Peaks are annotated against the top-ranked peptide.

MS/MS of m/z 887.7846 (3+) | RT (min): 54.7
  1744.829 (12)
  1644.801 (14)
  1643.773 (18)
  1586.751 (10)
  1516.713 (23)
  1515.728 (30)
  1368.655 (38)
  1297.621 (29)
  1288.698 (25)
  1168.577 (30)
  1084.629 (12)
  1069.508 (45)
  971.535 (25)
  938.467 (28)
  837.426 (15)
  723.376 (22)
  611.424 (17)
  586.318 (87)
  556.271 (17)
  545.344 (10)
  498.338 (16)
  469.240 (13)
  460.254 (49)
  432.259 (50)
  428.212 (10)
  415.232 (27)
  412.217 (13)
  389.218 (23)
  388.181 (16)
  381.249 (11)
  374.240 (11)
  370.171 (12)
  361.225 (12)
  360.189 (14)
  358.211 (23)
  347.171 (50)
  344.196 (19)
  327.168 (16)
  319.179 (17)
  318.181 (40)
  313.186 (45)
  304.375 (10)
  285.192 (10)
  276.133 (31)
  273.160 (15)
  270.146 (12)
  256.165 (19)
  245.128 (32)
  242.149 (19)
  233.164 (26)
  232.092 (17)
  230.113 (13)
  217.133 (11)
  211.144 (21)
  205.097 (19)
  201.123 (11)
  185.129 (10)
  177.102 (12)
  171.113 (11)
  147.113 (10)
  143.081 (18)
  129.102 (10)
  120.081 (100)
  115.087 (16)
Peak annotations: y1 +K = 147.113; y3 +QV = 374.240; y5 +PD = 586.318; y6 +H = 723.376; y7 +N = 837.426; y8 +T = 938.467; y9 +M = 1069.508; y10 +V = 1168.577; y11 +E = 1297.621; y12 +A = 1368.655; y13 +F = 1515.728; y14 +A = 1586.751; y15 +G = 1643.773; y16 +T = 1744.829; b2 +AA = 143.081; b3 +L = 256.165; b4 +G = 313.186; b5 +F = 460.254; y1-18 = 129.102; a2 = 115.087; a4 = 285.192; a5 = 432.259; LG internal = 171.113; GF-28 internal = 177.102; AL internal = 185.129; IS internal = 201.123; GF internal = 205.097; TGA internal = 230.113; SGS internal = 232.092; ALG internal = 242.149; GAF internal = 276.133; LGF internal = 318.181; GAFA internal = 347.171; ALGF internal = 389.218; immonium F = 120.081
Assignment: AALGFISGSLTGAFAEVMTNHPDQVK, 99%
Chemical formula: C118H185N31O37S | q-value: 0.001 | Source protein: Mitochondrial carrier protein (PCOR1329_LOCUS30482, A0ABN9SL01) | Position in protein: 178-203 | Observed mass: 2660.332 Da | Residues the ladder does not order: I6-L10, P22-D23, Q24-V25

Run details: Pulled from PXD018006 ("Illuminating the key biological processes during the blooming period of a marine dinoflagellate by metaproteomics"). The origin of the sample is Prorocentrum donghaiense. The sample: material: cells (field phytoplankton); setting: coastal sea, dinoflagellate bloom area; extract: tryptic peptides, high-pH reversed-phase fraction. The digestion used trypsin. Setup: Q Exactive HF, HCD.